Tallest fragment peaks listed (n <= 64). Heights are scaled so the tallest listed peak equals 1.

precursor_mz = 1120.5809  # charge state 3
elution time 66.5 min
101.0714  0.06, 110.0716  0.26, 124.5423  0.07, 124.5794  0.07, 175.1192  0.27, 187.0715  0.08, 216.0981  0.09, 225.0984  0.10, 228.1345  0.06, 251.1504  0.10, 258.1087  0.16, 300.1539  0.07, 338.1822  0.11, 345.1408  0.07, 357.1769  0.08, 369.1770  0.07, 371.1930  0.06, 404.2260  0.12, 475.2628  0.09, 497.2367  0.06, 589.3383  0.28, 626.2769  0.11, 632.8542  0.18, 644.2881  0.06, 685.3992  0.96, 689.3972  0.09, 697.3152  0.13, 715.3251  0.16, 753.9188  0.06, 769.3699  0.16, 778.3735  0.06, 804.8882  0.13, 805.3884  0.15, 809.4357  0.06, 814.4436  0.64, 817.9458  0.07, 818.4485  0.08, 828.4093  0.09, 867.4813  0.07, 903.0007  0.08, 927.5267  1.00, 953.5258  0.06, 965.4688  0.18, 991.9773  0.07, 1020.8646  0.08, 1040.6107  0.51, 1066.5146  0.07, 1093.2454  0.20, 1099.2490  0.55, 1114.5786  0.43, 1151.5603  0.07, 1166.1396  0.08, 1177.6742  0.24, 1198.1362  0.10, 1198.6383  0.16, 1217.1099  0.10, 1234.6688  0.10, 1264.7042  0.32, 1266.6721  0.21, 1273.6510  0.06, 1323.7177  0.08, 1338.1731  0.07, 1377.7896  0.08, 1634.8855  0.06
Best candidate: EGISQEALHTQM(ox)LTAVQEISHLIEPLASAAR
Certainty: near certain, 99%
Mods: oxidation on M12
Calculated monoisotopic mass: 3358.7191 Da
Precursor mass error: +0.5 ppm
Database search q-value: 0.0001
From protein: Talin-1 (Tln1, P26039)
Location: 1691-1721
Species: Mus musculus
Order not fixed by the main ion series: E1-G2, S4-E6, Q11-L13, P25-L26, S28-A30
Fragment assignments: 101.0714 immonium Q, 110.0716 immonium H, 175.1192 y1, 187.0715 b2, 216.0981 int(SQ), 225.0984 int(SH), 228.1345 int(VQ), 251.1504 int(LH), 258.1087 int(QE), 300.1539 b3, 338.1822 int(ISH), 345.1408 int(SQE), 357.1769 int(VQE), 369.1770 b4-H2O, 371.1930 int(QEI), 404.2260 y4, 475.2628 y5, 497.2367 b5-H2O, 589.3383 y11^2, 626.2769 b6-H2O, 632.8542 y12^2, 644.2881 b6, 685.3992 y7, 689.3972 y13^2, 697.3152 b7-H2O, 715.3251 b7, 753.9188 y14^2, 769.3699 b14-H2O^2, 778.3735 b14^2, 804.8882 b15-H2O^2, 805.3884 b15-NH3^2, 809.4357 y15-NH3^2, 814.4436 y8, 817.9458 y15^2, 818.4485 y15^2 M+1, 828.4093 b8, 867.4813 y16^2, 903.0007 y17^2, 927.5267 y9, 953.5258 y18^2, 965.4688 b9, 991.9773 b18^2, 1020.8646 y28^3, 1040.6107 y10, 1066.5146 b10, 1099.2490 p-CH4SO^3, 1114.5786 p-H2O^3, 1151.5603 b21-H2O^2, 1166.1396 y22-CH4SO^2, 1177.6742 y11, 1198.1362 y22^2, 1198.6383 y22^2 M+1, 1217.1099 b22^2, 1234.6688 y23-CH4SO^2, 1264.7042 y12, 1266.6721 y23^2, 1273.6510 b23^2, 1338.1731 b24^2, 1377.7896 y13, 1634.8855 y15

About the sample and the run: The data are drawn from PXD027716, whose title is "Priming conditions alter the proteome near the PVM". Source species: Mus musculus. Experimental condition: strain: T. gondii ME49 expressing GFP and luciferase; material: bone marrow-derived dendritic cells; treatment: Toxoplasma gondii infection; time: 2 h post-infection. Digest: trypsin. The fragmentation method was HCD, and the measurements were made on Q Exactive HF.